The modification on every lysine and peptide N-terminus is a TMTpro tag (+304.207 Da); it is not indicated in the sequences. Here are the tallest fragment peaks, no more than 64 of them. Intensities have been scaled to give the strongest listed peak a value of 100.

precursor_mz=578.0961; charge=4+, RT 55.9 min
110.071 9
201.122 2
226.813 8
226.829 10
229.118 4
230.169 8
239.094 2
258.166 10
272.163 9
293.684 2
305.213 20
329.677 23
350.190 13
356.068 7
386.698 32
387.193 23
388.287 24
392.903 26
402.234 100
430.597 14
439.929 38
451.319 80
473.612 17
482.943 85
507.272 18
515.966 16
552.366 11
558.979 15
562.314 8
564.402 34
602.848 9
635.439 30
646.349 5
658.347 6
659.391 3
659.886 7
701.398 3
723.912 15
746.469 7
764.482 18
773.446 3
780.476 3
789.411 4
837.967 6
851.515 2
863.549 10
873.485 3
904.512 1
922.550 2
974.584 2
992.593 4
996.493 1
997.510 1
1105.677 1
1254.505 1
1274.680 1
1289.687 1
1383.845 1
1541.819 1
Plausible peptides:
#1 THDNKLQ(+0.98)VEAIK (prob. 99%)
Modified residues: deamidation on Q7 | Molecular formula: C84[13C]21H176N20[15N]6O30 | Calculated mass: 2308.3572 Da | Matched intensity: 71% | Cleavages seen: 10 of 11 | Residues the ladder does not order: T1-H2
Marked peaks: imm H at 110.07; internal Q(+0.98)V-28 at 201.12; internal Q(+0.98)V at 229.12; b2(2+) at 272.16; tag ion at 305.21; b3(2+) at 329.68; b4(2+) at 386.70; b5(3+) at 402.23; b6(3+) at 439.93; y1 at 451.32; b7(3+) at 482.94; b8(3+) at 515.97; b9(3+) at 558.98; y2 at 564.40; b5(2+) at 602.85; y3 at 635.44; b3 at 658.35; b6(2+) at 659.39; b7(2+) at 723.91; y4-18 at 746.47; y4 at 764.48; b8(2+) at 773.45; b9(2+) at 837.97; y5 at 863.55; b10(2+) at 873.49; y6-18 at 974.58; y6 at 992.59; y7 at 1105.68

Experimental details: Cleaved with trypsin. MS used: Orbitrap Fusion Lumos.